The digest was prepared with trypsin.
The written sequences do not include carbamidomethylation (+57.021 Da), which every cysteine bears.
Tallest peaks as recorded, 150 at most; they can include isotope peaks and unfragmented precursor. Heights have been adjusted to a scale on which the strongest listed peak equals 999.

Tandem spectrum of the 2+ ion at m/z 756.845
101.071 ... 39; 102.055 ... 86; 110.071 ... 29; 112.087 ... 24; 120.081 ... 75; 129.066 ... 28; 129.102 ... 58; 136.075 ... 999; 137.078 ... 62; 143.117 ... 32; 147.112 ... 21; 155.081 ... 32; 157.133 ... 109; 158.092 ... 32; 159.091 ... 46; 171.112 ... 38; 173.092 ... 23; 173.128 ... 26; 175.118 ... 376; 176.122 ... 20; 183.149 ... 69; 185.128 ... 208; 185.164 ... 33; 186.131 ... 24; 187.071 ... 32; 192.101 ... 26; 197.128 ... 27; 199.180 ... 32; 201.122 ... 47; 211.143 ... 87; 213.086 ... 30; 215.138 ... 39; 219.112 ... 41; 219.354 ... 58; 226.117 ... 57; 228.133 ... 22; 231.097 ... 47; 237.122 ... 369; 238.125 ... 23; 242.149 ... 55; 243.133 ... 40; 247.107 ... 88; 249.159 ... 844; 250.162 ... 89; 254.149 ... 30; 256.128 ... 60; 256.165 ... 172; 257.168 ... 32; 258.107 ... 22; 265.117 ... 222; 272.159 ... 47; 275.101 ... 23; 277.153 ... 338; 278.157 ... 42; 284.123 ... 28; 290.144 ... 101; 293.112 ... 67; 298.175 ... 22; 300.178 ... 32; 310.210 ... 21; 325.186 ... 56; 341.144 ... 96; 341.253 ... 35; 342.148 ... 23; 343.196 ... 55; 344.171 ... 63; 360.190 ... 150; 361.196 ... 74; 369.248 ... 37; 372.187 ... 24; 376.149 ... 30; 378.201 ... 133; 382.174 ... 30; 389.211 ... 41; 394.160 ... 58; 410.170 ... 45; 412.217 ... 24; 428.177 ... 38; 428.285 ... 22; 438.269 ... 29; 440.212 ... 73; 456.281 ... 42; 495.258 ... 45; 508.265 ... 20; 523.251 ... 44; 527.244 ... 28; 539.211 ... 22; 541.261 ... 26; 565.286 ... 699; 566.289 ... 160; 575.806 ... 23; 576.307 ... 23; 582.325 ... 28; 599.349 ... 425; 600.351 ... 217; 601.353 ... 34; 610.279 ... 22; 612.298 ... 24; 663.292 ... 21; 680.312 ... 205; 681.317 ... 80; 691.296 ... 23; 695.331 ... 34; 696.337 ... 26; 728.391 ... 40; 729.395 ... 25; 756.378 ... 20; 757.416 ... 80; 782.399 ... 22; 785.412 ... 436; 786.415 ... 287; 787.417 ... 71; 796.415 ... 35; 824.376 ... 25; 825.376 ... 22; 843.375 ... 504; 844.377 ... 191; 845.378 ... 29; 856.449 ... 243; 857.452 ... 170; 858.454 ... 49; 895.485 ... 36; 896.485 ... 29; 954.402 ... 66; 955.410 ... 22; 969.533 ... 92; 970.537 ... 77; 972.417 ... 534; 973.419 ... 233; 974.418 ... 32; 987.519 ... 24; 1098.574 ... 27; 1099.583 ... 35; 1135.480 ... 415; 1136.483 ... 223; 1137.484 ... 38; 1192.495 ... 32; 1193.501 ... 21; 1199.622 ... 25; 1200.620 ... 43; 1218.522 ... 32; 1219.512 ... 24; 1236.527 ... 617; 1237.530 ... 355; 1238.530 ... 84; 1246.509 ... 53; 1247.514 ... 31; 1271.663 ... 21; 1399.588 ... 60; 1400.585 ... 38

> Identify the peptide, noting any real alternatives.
{"LYTYEYN(deam)GFWR": "99%"}

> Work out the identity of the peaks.
175.118 is y1, 508.265 is y3, 565.286 is y4, 680.312 is y5, 843.375 is y6, 972.417 is y7, 1135.480 is y8, 1236.527 is y9, 1399.588 is y10, 277.153 is b2, 378.201 is b3, 541.261 is b4, 158.092 is y1-NH3, 344.171 is y2-NH3, 663.292 is y5-NH3, 954.402 is y7-H2O, 1218.522 is y9-H2O, 691.296 is y10-H2O++, 360.190 is b3-H2O, 523.251 is b4-H2O, 249.159 is a2, 237.122 is int YT-CO, 247.107 is int YT-H2O, 265.117 is int YT, 275.101 is int YE-H2O, 293.112 is int YE, 376.149 is int TYE-H2O, 394.160 is int TYE, 410.170 is int YTY-H2O, 428.177 is int YTY, 102.055 is imm(E), 112.087 is imm(R-NH3), 120.081 is imm(F), 136.075 is imm(Y), 159.091 is imm(W), 137.078 is imm(Y) isotope, 176.122 is y1 isotope, 238.125 is int YT-CO isotope, 250.162 is a2 isotope, 278.157 is b2 isotope, 361.196 is b3-H2O isotope, 566.289 is y4 isotope, 681.317 is y5 isotope, 844.377 is y6 isotope, 845.378 is y6 2nd isotope, 955.410 is y7-H2O isotope, 973.419 is y7 isotope, 974.418 is y7 2nd isotope, 1136.483 is y8 isotope, 1137.484 is y8 2nd isotope, 1237.530 is y9 isotope, 1238.530 is y9 2nd isotope, 1400.585 is y10 isotope

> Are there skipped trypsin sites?
None present.

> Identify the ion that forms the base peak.
What appears at m/z 136.075 is imm(Y), namely the immonium ion of tyrosine.

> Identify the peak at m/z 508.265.
m/z 508.265 is due to y3, that is, the last 3 residues (FWR), charge 1+.

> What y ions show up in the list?
y1, y3, y4, y5, y6, y7, y8, y9 and y10.